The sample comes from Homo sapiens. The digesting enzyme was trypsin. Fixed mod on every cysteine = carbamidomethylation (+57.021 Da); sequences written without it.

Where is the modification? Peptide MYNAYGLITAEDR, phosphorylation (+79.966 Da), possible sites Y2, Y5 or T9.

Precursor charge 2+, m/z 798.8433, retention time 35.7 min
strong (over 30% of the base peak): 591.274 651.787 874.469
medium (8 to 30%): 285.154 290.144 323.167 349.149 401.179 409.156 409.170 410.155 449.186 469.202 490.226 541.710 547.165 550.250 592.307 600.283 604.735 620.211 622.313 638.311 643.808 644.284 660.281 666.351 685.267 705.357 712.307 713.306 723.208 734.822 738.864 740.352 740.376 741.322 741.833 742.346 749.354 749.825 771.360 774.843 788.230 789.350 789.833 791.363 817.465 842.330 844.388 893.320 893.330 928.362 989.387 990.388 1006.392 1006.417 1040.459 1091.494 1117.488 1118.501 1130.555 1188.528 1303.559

Modified at Y5: MYNAY[+79.9663]GLITAEDR. y11(2+) at 651.787, y9 at 1117.488 and y10 at 1188.528 can be matched with the modification on Y5, but not with it on Y2. The site that agrees with y5 at 591.274, y8 at 874.469 and b7 at 893.330 is Y5 and not T9.

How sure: 99%
Fragment assignments:
y2: 290.144
internal YNA: 349.149
y3-H2O: 401.179
b3: 409.156
y4: 490.226
y9-H2O(2+): 550.250
y5: 591.274
y11(2+): 651.787
b5: 723.208
p-H2O(2+): 789.833
y8: 874.469
b7: 893.330
b8-NH3: 989.387
b8-NH3 isotope: 990.388
b8: 1006.417
y9: 1117.488
y10: 1188.528